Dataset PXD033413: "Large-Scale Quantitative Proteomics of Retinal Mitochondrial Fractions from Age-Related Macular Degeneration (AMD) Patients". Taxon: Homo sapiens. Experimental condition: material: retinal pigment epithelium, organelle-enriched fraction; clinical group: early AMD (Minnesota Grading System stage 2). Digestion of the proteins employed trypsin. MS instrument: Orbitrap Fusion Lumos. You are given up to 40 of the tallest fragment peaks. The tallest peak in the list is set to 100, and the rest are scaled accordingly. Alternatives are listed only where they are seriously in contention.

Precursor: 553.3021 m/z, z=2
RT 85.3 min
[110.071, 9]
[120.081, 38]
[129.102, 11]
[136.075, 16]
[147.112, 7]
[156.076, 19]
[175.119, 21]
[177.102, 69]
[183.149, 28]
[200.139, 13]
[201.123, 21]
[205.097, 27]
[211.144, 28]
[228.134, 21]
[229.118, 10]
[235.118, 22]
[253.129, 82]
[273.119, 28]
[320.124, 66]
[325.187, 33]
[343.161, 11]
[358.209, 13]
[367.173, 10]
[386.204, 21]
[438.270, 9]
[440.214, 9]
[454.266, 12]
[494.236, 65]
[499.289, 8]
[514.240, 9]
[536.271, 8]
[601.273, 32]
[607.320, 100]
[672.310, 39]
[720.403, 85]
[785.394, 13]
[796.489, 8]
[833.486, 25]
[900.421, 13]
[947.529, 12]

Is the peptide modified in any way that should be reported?
The answer is no.

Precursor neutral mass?
First m/z − 1.00728, then × 2: 1104.590 Da.

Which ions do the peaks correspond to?
120.081 imm(F), 175.119 y1, 273.119 b3, 320.124 int(GFD), 358.209 a4, 386.204 b4, 494.236 y4, 499.289 b5, 607.320 y5, 720.403 y6, 833.486 y7, 947.529 y8

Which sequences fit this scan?
* ASNLLLGFDR (99%)

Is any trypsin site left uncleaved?
No site was missed.

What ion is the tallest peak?
m/z 607.320 represents y5, namely the last 5 residues (LGFDR), charge 1+.